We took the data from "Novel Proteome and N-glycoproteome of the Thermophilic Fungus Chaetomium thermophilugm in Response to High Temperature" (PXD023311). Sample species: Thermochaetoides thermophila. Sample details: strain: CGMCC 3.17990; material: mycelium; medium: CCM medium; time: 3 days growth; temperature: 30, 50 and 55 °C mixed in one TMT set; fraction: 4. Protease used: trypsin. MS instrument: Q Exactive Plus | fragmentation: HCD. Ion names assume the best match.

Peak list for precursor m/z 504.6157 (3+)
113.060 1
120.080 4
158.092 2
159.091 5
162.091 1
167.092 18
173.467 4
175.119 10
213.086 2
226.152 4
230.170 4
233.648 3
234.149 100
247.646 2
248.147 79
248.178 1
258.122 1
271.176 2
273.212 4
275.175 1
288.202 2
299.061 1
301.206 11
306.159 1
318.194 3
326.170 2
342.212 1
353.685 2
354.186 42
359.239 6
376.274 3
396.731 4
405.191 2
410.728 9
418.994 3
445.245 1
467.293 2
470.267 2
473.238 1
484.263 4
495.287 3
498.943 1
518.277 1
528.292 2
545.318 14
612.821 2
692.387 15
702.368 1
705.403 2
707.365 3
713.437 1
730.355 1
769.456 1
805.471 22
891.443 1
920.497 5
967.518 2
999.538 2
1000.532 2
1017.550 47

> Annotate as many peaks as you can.
120.080: Imm-F | 158.092: y1-NH3 | 159.091: Imm-W | 175.119: y1 | 213.086: int(PD) | 230.170: tag ion | 248.147: b2++ | 258.122: int(WA) | 271.176: y2-NH3 | 273.212: a1 | 288.202: y2 | 301.206: b1 | 326.170: int(PDL) | 342.212: y3-NH3 | 354.186: b4++ | 359.239: y3 | 405.191: int(FWA) | 410.728: b5++ | 467.293: a2 | 473.238: int(PDLF) | 484.263: b6++ | 495.287: b2 | 498.943: precursor-NH3+++ | 518.277: int(LFWA) | 528.292: y4-NH3 | 545.318: y4 | 612.821: b8++ | 692.387: y5 | 707.365: b4 | 730.355: int(PDLFWA) | 805.471: y6 | 920.497: y7 | 967.518: b6 | 999.538: y8-H2O | 1000.532: y8-NH3 | 1017.550: y8

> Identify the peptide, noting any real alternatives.
(tmt)-AH(cam)PDLFWALR
Est. probability: 90%

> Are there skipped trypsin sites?
No missed cleavages.

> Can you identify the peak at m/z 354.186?
m/z 354.186 is labelled b4++, which refers to the first 4 residues (AHPD), charge 2+.

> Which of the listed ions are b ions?
b1, b2, b4, b5, b6 and b8.

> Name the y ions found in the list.
y1, y2, y3, y4, y5, y6, y7 and y8.